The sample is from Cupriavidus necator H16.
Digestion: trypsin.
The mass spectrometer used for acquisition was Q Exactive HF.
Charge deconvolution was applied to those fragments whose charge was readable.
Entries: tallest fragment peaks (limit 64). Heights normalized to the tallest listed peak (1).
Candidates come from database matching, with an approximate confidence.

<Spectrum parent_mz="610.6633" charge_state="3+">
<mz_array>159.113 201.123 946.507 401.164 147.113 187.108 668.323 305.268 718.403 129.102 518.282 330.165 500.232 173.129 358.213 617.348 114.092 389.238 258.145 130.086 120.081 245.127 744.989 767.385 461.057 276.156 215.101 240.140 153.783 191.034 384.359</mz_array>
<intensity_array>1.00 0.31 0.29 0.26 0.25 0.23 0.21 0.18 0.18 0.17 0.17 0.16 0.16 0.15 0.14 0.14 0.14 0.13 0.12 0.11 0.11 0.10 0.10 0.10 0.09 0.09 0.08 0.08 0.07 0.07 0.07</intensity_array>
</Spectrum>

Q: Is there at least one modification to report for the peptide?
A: Negative.

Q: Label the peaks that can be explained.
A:
129.102: y1-H2O
130.086: y1-NH3
147.113: y1
258.145: y2-H2O
276.156: y2
330.165: internal-DLT
389.238: y3
401.164: internal-PTSD
500.232: b5
518.282: y4
617.348: y5
668.323: b7-H2O
718.403: y6
767.385: b8-H2O
946.507: y8

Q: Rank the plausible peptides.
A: VPTSDVSVVDLTVELEK - almost certain

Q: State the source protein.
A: Glyceraldehyde-3-phosphate dehydrogenase (gapA, Q0K700), residues 234 to 250.

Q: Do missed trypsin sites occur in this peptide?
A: Zero missed sites.

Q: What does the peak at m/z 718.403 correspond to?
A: The identity of the m/z 718.403 peak is y6: the last 6 residues (TVELEK), charge 1+.